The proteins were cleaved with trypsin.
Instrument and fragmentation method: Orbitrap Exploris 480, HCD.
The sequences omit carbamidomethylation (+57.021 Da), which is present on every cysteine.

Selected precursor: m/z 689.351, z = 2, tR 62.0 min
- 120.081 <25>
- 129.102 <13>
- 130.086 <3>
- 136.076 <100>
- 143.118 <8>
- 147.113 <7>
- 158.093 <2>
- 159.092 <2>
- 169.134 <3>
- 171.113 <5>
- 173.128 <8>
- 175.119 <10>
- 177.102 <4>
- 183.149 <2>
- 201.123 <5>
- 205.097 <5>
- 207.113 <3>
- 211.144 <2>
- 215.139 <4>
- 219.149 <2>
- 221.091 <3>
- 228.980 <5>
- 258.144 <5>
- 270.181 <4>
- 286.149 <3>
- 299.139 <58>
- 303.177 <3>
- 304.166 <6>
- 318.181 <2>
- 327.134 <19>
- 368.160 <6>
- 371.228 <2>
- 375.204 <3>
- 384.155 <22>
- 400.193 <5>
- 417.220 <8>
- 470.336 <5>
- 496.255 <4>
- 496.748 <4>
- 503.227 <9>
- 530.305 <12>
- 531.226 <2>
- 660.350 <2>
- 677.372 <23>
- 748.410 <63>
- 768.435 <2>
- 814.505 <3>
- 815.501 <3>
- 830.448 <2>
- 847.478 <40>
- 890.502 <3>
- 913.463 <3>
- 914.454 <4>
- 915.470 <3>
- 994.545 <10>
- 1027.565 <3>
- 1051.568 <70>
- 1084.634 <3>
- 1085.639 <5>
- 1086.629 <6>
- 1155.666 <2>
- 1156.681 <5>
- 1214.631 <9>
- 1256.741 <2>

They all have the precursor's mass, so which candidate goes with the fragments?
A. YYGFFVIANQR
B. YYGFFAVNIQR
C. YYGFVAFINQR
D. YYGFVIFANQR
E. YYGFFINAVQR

C, peptide YYGFVAFINQR. Totals of matched b and y ions: 10 for A, 10 for B, 13 for C, 11 for D and 9 for E.

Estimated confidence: firm
Peaks accounted for: y1+ (175.119), y2+ (303.177), y3+ (417.220), y4+ (530.305), y5+ (677.372), y6+ (748.410), y7+ (847.478), y8+ (994.545), y9+ (1051.568), y10+ (1214.631), b2+ (327.134), b3+ (384.155), b4+ (531.226), y1-NH3+ (158.093), y2-NH3+ (286.149), y3-NH3+ (400.193), y5-NH3+ (660.350), y7-NH3+ (830.448), a2+ (299.139), a4+ (503.227), internal VA-CO (143.118), internal VA (171.113), internal GF-CO (177.102), internal GF (205.097), internal YG (221.091), internal GFV (304.166), internal FVA (318.181), internal YGF (368.160), internal FIN (375.204), immonium F (120.081), immonium Y (136.076)